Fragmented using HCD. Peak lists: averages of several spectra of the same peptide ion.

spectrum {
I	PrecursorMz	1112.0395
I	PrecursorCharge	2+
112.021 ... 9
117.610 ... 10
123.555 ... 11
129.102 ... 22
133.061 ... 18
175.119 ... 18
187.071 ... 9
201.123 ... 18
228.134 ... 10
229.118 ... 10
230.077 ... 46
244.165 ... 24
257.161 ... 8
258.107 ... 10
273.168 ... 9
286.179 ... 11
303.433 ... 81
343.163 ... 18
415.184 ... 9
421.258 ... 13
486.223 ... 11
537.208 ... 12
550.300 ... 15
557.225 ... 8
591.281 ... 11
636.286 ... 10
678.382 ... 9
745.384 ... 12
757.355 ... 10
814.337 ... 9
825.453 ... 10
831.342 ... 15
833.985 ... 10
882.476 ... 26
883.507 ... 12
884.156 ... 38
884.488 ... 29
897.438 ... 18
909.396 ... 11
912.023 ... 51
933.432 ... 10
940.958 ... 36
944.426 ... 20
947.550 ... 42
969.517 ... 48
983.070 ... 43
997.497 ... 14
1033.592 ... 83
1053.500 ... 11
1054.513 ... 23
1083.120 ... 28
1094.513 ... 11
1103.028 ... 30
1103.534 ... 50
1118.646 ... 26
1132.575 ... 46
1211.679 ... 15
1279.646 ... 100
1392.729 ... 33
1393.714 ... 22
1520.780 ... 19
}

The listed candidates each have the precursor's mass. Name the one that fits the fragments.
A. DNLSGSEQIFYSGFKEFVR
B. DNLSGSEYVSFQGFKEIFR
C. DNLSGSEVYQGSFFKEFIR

Answer: A, DNLSGSEQIFYSGFKEFVR.

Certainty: confident, 99%
Ion assignments:
| m/z | ion |
|---|---|
| 175.119 | y1 +R |
| 421.258 | y3 +FV |
| 550.300 | y4 +E |
| 678.382 | y5 +K |
| 825.453 | y6 +F |
| 882.476 | y7 +G |
| 969.517 | y8 +S |
| 1132.575 | y9 +Y |
| 1279.646 | y10 +F |
| 1392.729 | y11 +I |
| 1520.780 | y12 +Q |
| 897.438 | y15++ +GSE |
| 940.958 | y16++ +S |
| 997.497 | y17++ +L |
| 1054.513 | y18++ +N |
| 230.077 | b2 +DN |
| 343.163 | b3 +L |
| 831.342 | b8 |
| 944.426 | b9 +I |
| 257.161 | y2-NH3 |
| 557.225 | b6-NH3 |
| 814.337 | b8-NH3 |
| 1103.028 | p-H2O++ |
| 1103.534 | p-NH3++ |
| 201.123 | internal-LS |
| 228.134 | internal-NL |
| 258.107 | internal-EQ |
| 1393.714 | y11 M+1 |